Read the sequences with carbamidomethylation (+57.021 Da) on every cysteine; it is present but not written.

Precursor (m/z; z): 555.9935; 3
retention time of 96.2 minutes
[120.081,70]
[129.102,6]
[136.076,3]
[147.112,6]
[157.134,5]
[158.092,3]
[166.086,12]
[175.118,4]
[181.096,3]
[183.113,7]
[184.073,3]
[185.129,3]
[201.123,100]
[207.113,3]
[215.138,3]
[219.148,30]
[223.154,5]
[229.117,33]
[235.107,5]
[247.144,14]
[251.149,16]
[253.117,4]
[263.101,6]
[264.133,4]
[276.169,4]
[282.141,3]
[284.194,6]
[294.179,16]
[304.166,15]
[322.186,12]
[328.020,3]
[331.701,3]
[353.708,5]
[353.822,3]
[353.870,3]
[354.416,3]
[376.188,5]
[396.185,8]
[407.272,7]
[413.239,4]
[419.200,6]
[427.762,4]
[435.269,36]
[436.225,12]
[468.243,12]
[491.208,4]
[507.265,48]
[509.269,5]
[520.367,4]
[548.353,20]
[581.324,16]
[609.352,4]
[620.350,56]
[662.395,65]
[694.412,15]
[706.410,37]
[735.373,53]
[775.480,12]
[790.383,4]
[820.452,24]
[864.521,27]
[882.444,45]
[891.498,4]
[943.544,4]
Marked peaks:
ion	m/z
y1	147.11
y2	294.18
y5	609.35
y6	706.41
y6^2+	353.71
y7	820.45
b2	251.15
b3	322.19
b4	435.27
b5	548.35
b6	662.40
b6^2+	331.70
b7	775.48
y1-18	129.10
y2-18	276.17
a2	223.15
a4	407.27
int(PTTI)	413.24
imm(F)	120.08
Best candidate: HIAIINLANPTTIFK (99%)
Mods: none
Molecular formula: C78H128N20O20
Calculated mass: 1664.9614 Da
Precursor mass error: -1.6 ppm
Matched intensity: 37%
Backbone bonds with an ion: 11 of 14
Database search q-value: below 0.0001
Another precursor seems to contribute: DLFDIANFR, charge 2, m/z 555.78; its peaks: y1 175.12, b2 229.12, b3 376.19, y3 436.23, b4 491.21, y4 507.27, y5 620.35, y6 735.37, y7 882.44

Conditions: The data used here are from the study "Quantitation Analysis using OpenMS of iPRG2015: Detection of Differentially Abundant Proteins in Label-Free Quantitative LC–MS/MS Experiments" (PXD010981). This sample is of Saccharomyces cerevisiae origin. Recorded for this sample: strain: S288c (ATCC 204508); material: tryptic digest of whole cells with spiked-in protein digests; spike-in mixture: sample 1. Protein cleavage by trypsin. Instrument used: Q Exactive. Fragmentation used: HCD.